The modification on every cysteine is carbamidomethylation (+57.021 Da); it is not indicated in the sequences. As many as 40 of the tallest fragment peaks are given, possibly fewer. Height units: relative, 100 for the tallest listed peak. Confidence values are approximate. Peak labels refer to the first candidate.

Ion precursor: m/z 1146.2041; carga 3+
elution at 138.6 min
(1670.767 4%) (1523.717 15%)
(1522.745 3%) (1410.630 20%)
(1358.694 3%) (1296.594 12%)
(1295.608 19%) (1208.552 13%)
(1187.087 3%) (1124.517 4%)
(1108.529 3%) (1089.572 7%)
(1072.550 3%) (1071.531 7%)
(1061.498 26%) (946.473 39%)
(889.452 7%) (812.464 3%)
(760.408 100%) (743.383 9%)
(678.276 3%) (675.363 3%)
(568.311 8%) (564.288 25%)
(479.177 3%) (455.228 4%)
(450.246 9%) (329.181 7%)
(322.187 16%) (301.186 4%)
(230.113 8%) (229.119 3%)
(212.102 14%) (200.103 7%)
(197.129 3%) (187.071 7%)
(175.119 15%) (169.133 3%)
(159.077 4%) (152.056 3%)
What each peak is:
y1 +R 175.119
y2 +F 322.187
y3 +Q 450.246
y4 +N 564.288
y6 +PV 760.408
y7 +E 889.452
y8 +G 946.473
y9 +D 1061.498
y11 +SF 1295.608
y12 +D 1410.630
y13 +L 1523.717
y14 +F 1670.767
b2 +GT 159.077
b3 +A 230.113
b4 +V 329.181
y6-NH3 743.383
b3-H2O 212.102
b6-H2O 455.228
b7-H2O 568.311
a4 301.186
int(PV-CO) 169.133
int(AD) 187.071
int(PV) 197.129
int(AQ) 200.103
int(LD) 229.119
int(YEAD) 479.177
Top candidate: GTAVGSLGPYSVYEADAQFLDSFDGEPVNQFR
Assignment confidence: 99%
PTMs: none
Elemental formula: C154H222N38O52
Monoisotopic mass: 3435.5895 Da
Precursor error: +0.3 ppm
Explained intensity: 84%
Cleavages seen: 15 of 31
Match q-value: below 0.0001
Protein: Uncharacterized protein (SPO1272, Q5LTY8)
Protein's organism: Ruegeria pomeroyi
Residues whose order the peaks leave open: G1-T2, G5-Q18, S22-F23, P27-V28

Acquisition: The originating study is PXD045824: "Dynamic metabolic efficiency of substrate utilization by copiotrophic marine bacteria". Species listed for the study: Alteromonas macleodii and Ruegeria pomeroyi DSS-3. The sample: strain: DSS-3; material: cells; medium: glucose + acetate. Proteolytic enzyme: trypsin. The spectra were recorded on Orbitrap Fusion.